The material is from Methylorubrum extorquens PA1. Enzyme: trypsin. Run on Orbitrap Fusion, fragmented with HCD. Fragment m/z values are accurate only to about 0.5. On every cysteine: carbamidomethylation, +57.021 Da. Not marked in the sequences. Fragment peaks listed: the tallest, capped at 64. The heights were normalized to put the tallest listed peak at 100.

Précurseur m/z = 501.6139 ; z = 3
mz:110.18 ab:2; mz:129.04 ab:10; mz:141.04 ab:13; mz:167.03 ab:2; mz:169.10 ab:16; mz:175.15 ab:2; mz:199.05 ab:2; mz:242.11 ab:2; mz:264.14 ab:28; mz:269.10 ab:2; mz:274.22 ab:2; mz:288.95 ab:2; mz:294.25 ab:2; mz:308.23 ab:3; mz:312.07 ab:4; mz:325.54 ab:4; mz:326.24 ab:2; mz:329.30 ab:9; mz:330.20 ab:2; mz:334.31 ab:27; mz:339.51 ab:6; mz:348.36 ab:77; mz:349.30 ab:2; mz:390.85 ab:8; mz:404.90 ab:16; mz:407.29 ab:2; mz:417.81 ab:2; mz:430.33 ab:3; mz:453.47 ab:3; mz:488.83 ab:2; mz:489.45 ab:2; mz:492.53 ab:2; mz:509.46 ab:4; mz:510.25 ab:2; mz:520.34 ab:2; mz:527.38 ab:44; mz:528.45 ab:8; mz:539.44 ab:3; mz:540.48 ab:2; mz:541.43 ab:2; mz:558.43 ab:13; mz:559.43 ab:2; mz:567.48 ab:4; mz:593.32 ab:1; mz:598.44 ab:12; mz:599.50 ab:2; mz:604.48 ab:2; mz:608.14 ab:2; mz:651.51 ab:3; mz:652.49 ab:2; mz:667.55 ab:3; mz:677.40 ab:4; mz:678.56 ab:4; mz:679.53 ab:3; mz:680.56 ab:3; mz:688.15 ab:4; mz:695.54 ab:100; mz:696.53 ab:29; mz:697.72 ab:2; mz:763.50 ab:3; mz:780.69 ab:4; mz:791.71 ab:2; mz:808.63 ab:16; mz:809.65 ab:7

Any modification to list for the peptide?
Modifications to report: none.

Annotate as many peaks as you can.
y3 +PGR: 329.30
y4 +T: 430.33
y5 +P: 527.38
y6 +A: 598.44
y7 +P: 695.54
y13++: 688.15
b5: 558.43
b9++: 488.83
y5-H2O: 509.46
y7++ or b6++: 348.36
y8++ or b7++: 404.90
y8 or b7: 808.63
b5 M+1: 559.43
y6 M+1: 599.50
y7 M+1: 696.53

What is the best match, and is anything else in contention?
KCLVGHLPAPTPGR, 99%

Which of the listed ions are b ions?
b5 and b9.

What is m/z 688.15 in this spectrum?
The peak at m/z 688.15 is y13++: the last 13 residues (CLVGHLPAPTPGR), charge 2+.

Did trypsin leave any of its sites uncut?
Yes; the enzyme missed 1, after K1.

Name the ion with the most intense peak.
The peak at m/z 695.54 is the ion y7, which here means the last 7 residues (PAPTPGR), charge 1+.